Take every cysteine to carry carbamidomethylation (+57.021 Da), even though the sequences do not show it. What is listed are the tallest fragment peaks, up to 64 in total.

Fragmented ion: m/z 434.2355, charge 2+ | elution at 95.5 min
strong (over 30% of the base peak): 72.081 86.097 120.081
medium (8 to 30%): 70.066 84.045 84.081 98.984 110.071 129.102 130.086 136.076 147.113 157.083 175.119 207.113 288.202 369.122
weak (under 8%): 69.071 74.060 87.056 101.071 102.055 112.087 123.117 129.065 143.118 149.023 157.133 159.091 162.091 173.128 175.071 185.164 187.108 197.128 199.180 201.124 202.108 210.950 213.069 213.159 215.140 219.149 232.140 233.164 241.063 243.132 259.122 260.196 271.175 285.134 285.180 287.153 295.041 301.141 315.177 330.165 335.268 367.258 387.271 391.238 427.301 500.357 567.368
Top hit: FSIEMLK (about even)
Neutral mass: 866.456 Da
Peak annotations: 120.081 immonium F; 86.097 immonium L/I; 84.081 immonium K-NH3; 129.102 y1-H2O; 147.113 y1; 207.113 a2; 130.086 y1-NH3; 84.045 immonium E-H2O; 330.165 int(SIE); 260.196 y2; 102.055 immonium E; 391.238 y3

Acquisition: Species sampled: Schistosoma mansoni. Conditions of this sample: material: male head; time: adult, 45 days after mouse infection; sex: male. The sample was digested using trypsin.